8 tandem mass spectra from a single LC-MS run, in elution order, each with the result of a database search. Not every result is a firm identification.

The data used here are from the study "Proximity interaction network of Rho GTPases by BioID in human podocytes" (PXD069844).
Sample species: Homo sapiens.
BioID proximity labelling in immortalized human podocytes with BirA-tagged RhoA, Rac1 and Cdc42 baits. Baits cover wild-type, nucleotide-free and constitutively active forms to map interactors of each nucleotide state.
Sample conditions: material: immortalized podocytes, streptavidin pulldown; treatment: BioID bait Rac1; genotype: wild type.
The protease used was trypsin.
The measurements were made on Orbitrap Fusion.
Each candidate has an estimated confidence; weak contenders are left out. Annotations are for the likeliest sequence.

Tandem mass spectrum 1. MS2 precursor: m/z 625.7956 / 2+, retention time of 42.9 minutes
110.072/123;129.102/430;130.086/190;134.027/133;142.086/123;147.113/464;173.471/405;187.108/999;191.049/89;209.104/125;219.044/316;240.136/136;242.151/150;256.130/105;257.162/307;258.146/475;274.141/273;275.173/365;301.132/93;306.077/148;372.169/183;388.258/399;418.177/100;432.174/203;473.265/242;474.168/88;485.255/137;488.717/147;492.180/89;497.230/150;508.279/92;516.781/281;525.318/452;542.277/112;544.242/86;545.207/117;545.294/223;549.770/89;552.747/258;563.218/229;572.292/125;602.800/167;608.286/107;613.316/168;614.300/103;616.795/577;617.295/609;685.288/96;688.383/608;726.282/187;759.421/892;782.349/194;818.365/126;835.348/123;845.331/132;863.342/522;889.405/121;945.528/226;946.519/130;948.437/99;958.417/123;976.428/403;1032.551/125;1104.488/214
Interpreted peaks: 147.11 [y1], 275.17 [y2], 388.26 [y3], 525.32 [y4], 688.38 [y5], 759.42 [y6], 945.53 [y7], 473.27 [y7^2], 1032.55 [y8], 516.78 [y8^2], 545.29 [y9^2], 219.04 [b2], 306.08 [b3], 492.18 [b4], 563.22 [b5], 726.28 [b6], 863.34 [b7], 432.17 [b7^2], 976.43 [b8], 488.72 [b8^2], 1104.49 [b9], 552.75 [b9^2], 129.10 [y1-18], 130.09 [y1-17], 257.16 [y2-18], 258.15 [y2-17], 474.17 [b4-18], 545.21 [b5-18], 845.33 [b7-18], 958.42 [b8-18], 134.03 [a1], 191.05 [a2], 835.35 [a7], 948.44 [a8], 616.80 [prec-18^2], 242.15 [int(LQ)], 256.13 [int(SK[Carboxymethyl]-18)], 274.14 [int(SK[Carboxymethyl])], 301.13 [int(YH)], 372.17 [int(AYH)], 485.26 [int(AYHL)], 542.28 [int(YHLQ)], 110.07 [immonium H], 617.30 [prec-18^2+i]
Proposed peptide: C[Carboxymethyl]GSK[Carboxymethyl]AYHLQK
Confidence: 75%
Alternative assignments: n/a
Neutral mass: 1249.577 Da

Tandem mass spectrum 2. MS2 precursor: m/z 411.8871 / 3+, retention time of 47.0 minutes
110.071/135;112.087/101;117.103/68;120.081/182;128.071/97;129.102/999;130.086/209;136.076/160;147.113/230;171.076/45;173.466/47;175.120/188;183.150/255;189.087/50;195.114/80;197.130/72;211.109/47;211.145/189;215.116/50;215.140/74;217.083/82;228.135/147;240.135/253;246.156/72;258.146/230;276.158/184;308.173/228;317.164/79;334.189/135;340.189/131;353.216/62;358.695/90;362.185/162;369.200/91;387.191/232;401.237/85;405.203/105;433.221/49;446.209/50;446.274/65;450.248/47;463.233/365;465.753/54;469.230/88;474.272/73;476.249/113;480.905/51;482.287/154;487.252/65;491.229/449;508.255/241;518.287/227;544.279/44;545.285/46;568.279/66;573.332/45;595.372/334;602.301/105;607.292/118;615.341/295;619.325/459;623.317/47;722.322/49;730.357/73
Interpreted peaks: no ion series assigned
Proposed peptide: no reliable match
Neutral mass: 1232.639 Da

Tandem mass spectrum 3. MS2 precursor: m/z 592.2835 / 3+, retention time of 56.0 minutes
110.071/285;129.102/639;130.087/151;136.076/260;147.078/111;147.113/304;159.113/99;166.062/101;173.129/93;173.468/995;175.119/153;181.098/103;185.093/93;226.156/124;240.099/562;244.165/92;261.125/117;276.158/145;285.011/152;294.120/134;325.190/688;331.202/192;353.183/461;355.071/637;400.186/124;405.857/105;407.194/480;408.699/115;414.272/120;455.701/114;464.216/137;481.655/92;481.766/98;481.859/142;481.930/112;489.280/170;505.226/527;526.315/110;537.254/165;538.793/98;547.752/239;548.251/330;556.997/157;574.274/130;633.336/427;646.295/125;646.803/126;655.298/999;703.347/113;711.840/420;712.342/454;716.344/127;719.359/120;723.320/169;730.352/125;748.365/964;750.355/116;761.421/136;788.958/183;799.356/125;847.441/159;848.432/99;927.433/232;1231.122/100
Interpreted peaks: 147.11 [y1], 276.16 [y2], 723.32 [y7], 547.75 [y10^2], 655.30 [y13^2], 711.84 [y14^2], 240.10 [b3], 353.18 [b4], 750.36 [b16^2], 129.10 [y1-18], 130.09 [y1-17], 646.30 [y13-18^2], 325.19 [a4], 110.07 [immonium H], 712.34 [y14^2+i]
Proposed peptide: [Formyl]-GGPILGASPHHSSSGEEK
Confidence: 40%
Alternative assignments: n/a
Neutral mass: 1773.829 Da

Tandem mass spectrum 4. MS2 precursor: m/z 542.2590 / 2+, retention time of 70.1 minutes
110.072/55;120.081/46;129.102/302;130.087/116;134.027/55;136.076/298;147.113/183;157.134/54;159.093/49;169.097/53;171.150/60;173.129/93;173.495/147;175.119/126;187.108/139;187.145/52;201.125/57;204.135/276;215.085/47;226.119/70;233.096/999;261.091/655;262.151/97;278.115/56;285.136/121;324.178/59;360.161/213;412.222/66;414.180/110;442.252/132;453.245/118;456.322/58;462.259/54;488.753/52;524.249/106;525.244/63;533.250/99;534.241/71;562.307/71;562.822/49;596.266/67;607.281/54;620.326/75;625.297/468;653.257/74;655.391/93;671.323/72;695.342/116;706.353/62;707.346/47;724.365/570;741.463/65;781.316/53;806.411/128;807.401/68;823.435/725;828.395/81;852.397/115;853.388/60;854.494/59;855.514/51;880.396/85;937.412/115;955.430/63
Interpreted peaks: 147.11 [y1], 204.14 [y2], 625.30 [y7], 724.37 [y8], 823.44 [y9], 412.22 [y9^2], 261.09 [b2], 360.16 [b3], 653.26 [b6], 781.32 [b8], 880.40 [b9], 937.41 [b10], 129.10 [y1-18], 130.09 [y1-17], 187.11 [y2-17], 607.28 [y7-18], 706.35 [y8-18], 707.35 [y8-17], 806.41 [y9-17], 453.25 [y10-17^2], 134.03 [a1], 233.10 [a2], 852.40 [a9], 533.25 [prec-18^2]
Proposed peptide: C[Carboxymethyl]VVVGDGAVGK and a sodium ion in place of a proton (+21.982 Da), position not fixed by the fragments
Confidence: 90%
Alternative assignments: n/a
Neutral mass: 1082.503 Da

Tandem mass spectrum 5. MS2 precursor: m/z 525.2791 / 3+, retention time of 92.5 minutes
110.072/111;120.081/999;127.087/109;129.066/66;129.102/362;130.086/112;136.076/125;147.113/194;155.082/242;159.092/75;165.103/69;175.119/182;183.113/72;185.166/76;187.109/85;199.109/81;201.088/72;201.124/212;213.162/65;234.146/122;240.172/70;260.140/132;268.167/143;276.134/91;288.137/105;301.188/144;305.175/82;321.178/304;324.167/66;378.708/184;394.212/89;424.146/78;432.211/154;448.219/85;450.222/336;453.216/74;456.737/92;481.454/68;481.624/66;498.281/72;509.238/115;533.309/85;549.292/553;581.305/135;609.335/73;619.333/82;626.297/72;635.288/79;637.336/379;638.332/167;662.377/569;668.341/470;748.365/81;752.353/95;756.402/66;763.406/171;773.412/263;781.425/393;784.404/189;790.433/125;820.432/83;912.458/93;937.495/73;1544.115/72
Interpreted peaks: 147.11 [y1], 234.15 [y2], 321.18 [y3], 450.22 [y4], 549.29 [y5], 662.38 [y6], 790.43 [y7], 937.50 [y8], 324.17 [b2], 453.22 [b3], 637.34 [b5], 784.40 [b6], 912.46 [b7], 456.74 [b7^2], 129.10 [y1-18], 130.09 [y1-17], 432.21 [y4-18], 773.41 [y7-17], 619.33 [b5-18], 448.22 [b7-17^2], 609.34 [a5], 185.17 [int(LV-28)], 201.09 [int(EA)], 213.16 [int(LV)], 276.13 [int(FQ)], 110.07 [immonium H], 120.08 [immonium F]
Proposed peptide: K[Carboxymethyl]HEALFQLVESSK
Confidence: 75%
Alternative assignments: n/a
Neutral mass: 1572.815 Da

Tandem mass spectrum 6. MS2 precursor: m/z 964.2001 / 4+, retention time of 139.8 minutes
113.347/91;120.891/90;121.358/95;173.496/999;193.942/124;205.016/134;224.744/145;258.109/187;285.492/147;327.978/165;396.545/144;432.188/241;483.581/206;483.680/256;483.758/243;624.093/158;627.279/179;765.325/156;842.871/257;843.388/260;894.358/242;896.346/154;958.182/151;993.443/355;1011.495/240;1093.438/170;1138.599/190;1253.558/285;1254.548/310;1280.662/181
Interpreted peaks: 765.33 [y6], 894.36 [y7], 993.44 [y8], 1253.56 [y10], 627.28 [y10^2], 842.87 [y14^2], 258.11 [int(ADA)], 432.19 [int(NPGY)]
Proposed peptide: IADAFSPASVDNQLNAQLAAGNPGYNPYVEC[Carboxymethyl]QDSVR via the M+1 peak
Confidence: 60%
Alternative assignments: n/a
Neutral mass: 3852.771 Da (M+1 peak)

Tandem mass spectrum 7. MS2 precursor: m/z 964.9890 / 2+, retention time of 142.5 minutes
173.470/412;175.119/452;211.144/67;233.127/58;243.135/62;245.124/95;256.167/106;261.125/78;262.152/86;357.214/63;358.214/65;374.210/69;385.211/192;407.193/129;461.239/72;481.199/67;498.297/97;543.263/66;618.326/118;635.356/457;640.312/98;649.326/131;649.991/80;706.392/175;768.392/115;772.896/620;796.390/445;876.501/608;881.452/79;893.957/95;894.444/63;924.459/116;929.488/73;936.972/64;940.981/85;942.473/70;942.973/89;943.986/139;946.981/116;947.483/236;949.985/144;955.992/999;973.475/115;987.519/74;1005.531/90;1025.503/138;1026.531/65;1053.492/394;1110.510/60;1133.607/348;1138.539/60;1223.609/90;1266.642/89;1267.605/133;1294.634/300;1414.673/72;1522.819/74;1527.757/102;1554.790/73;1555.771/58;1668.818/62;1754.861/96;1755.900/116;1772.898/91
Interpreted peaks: 175.12 [y1], 262.15 [y2], 635.36 [y5], 706.39 [y6], 876.50 [y8], 1005.53 [y9], 1133.61 [y10], 772.90 [y13^2], 893.96 [y15^2], 929.49 [y16^2], 256.17 [b3], 385.21 [b4], 498.30 [b5], 796.39 [b7], 924.46 [b8], 1053.49 [b9], 1110.51 [b10], 1223.61 [b11], 1294.63 [b12], 1754.86 [b16], 245.12 [y2-17], 358.21 [y3-17], 618.33 [y5-17], 987.52 [y9-18], 1267.61 [y11-17], 1414.67 [y12-17], 1527.76 [y13-17], 357.21 [a4], 768.39 [a7], 1025.50 [a9], 1266.64 [a12], 955.99 [prec-18^2], 233.13 [int(PY-28)], 243.14 [int(LE)], 261.13 [int(PY)], 374.21 [int(PYL)], 461.24 [int(PYLS)]
Proposed peptide: AALELFEQEGLAPYLSR, carrying a sodium ion in place of a proton (+21.982 Da) at an undetermined site
Confidence: 90%
Alternative assignments: n/a
Neutral mass: 1927.963 Da

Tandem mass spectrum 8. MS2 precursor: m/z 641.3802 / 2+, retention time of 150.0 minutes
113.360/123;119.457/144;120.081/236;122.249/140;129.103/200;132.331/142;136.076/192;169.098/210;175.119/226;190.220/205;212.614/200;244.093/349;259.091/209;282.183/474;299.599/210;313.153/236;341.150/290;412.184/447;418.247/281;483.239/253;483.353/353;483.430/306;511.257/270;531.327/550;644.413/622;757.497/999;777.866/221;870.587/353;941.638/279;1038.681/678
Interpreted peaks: 175.12 [y1], 418.25 [y4], 531.33 [y5], 644.41 [y6], 757.50 [y7], 870.59 [y8], 1038.68 [y10], 244.09 [b2], 341.15 [b3], 412.18 [b4], 313.15 [a3], 169.10 [int(PA)], 282.18 [int(PAI)]
Proposed peptide: [Formyl]-SQPAILLLTAAR
Confidence: 85%
Alternative assignments: n/a
Modifications: formylation on the N-terminus
Calculated mass: 1280.7452 Da
Matched intensity: 61%
Neutral mass: 1280.746 Da